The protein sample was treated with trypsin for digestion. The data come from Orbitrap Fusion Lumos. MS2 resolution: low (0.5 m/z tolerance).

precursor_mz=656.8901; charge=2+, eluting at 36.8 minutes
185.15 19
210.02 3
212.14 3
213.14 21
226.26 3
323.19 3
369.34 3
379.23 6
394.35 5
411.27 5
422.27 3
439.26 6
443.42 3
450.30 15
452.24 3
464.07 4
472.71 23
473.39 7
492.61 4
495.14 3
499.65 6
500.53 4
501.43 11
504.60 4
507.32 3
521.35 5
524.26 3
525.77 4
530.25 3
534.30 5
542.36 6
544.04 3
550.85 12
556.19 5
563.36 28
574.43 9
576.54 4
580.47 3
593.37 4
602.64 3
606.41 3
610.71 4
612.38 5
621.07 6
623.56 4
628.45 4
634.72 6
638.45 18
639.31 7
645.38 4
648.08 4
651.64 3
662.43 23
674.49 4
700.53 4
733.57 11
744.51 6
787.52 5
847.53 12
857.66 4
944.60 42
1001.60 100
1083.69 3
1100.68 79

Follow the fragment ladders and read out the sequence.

The precursor is at m/z 656.8901, its charge is 2+, and its neutral mass is 1311.766 Da.

y series | from C-terminus | start H2O + H+ (19.018):
y? 379.23: +360.21 = an unread stretch
y? 450.30: +71.07 = A
y? 563.36: +113.06 = L/I
y? 662.43: +99.07 = V
y? 733.57: +71.14 = A
y? 847.53: +113.96 = N
y? 944.60: +97.07 = P
y? 1001.60: +57.00 = G
y? 1100.68: +99.08 = V
Beyond the last y ion, up to the whole peptide (MH+): 212.09 = tentatively D + P, or L/I + V, order unknown

b series | from N-terminus | start H+ (1.007):
b2 213.14: +212.13 = tentatively D + P, or L/I + V, order unknown
b? 369.34: +156.20 = tentatively R, or G + V, order unknown
b? 580.47: +211.13 = tentatively N + P, order unknown

From these steps alone: [gap 212.13]VGPNAVLA[gap 360.21]. L = Leu or Ile.

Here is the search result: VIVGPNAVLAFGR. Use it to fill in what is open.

VI weighs 212.152, for the gap of 212.13.
FGR weighs 360.191, for the gap of 360.21.
The peptide's calculated mass is 1311.766 Da.

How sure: almost certain
Annotated peaks:
m/z 379.23: y3
m/z 450.30: y4
m/z 563.36: y5
m/z 662.43: y6
m/z 733.57: y7
m/z 847.53: y8
m/z 944.60: y9
m/z 472.71: y9 2+
m/z 1001.60: y10
m/z 501.43: y10 2+
m/z 1100.68: y11
m/z 550.85: y11 2+
m/z 213.14: b2
m/z 369.34: b4
m/z 580.47: b6
m/z 645.38: y6-NH3
m/z 1083.69: y11-NH3
m/z 185.15: a2